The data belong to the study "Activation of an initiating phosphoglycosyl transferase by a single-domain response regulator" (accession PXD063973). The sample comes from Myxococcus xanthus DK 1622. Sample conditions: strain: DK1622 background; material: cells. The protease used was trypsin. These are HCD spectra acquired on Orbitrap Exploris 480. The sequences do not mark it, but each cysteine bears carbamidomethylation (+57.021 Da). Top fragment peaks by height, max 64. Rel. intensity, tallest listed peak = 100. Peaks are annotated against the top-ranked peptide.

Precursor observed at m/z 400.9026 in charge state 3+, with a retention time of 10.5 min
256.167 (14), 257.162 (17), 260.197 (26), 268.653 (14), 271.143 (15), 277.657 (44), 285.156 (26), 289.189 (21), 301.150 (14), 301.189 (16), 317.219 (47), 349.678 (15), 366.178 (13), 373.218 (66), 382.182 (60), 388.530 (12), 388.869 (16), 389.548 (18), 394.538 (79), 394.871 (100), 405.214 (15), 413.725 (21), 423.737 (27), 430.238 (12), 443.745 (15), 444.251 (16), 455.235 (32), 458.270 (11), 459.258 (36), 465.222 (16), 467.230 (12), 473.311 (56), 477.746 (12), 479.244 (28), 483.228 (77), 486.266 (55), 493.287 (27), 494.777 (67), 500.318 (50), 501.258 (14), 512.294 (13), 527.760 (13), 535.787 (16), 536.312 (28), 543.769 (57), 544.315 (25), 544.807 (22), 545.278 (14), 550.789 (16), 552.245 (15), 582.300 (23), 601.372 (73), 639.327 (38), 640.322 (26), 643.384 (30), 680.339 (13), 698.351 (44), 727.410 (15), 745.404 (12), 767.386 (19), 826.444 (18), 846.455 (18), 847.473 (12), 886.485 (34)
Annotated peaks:
m/z 373.218: y6++
m/z 846.455: y7 +T
m/z 423.737: y7++
m/z 459.258: y8++ +A
m/z 494.777: y9++ +A
m/z 544.315: y10++ +V
m/z 257.162: y2-H2O
m/z 727.410: y6-H2O
m/z 486.266: y9-NH3++
m/z 535.787: y10-NH3++
Putative peptide: LVAATNKDLQK
Confidence: 95%
Other contenders: n/a
PTMs: none; Chemical formula: C52H93N15O17; Precursor mass error: -1.2 ppm; Bonds covered: 5 of 10; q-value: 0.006; From protein: Sigma-54 dependent DNA-binding response regulator (MXAN_2516, Q1D9D8); Measured neutral mass: 1199.686 Da